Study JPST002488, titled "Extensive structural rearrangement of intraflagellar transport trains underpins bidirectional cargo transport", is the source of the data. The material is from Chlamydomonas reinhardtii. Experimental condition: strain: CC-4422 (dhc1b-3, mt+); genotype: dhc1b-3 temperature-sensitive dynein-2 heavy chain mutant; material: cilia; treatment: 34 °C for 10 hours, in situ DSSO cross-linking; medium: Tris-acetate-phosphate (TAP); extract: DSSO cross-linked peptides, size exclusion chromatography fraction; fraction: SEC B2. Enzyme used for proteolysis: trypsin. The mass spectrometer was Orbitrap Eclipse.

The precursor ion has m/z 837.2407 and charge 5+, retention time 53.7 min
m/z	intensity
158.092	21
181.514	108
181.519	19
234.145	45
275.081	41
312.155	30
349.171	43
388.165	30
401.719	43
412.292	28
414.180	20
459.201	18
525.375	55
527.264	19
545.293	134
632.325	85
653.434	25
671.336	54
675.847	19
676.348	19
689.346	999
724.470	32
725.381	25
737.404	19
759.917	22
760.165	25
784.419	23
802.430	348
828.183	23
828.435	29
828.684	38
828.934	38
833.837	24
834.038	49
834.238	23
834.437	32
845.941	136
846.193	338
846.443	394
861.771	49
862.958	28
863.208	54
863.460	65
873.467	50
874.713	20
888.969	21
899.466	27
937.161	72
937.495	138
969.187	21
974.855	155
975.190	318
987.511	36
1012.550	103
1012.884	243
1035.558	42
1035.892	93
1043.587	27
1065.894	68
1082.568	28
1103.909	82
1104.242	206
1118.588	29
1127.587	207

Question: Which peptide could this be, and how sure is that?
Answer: KLVAIQAFGDFC(+57.02)VLATKGENPGEHILILC(+57.02)NAIGSPVDSK (prob. 0.99)

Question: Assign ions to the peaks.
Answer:
234.145	y2
349.171	y3
545.293	y5
632.325	y6
689.346	y7
802.430	y8
401.719	y8^2+
873.467	y9
987.511	y10
412.292	b4
525.375	b5
653.434	b6
724.470	b7
1043.587	b10
675.847	b12^2+
725.381	b13^2+
861.771	b24^3+
899.466	b25^3+
937.161	b26^3+
974.855	b27^3+
1012.550	b28^3+
1065.894	b29^3+
1103.909	b30^3+
1127.587	b31^3+
671.336	y7-H2O
784.419	y8-H2O
833.837	precursor-NH3^5+
275.081	int. C(+57.02)N
312.155	int. PVD
388.165	int. LC(+57.02)N
459.201	int. LC(+57.02)NA
676.348	b12^2+ 13C
834.038	precursor-NH3^5+ 13C
834.238	precursor-NH3^5+ 13C2
834.437	precursor-NH3^5+ 13C3
937.495	b26^3+ 13C
975.190	b27^3+ 13C
1012.884	b28^3+ 13C
1104.242	b30^3+ 13C

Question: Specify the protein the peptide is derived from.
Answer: Intraflagellar transport protein 121 (CHLRE_11g475000v5, A8JFR3), residues 379 to 417.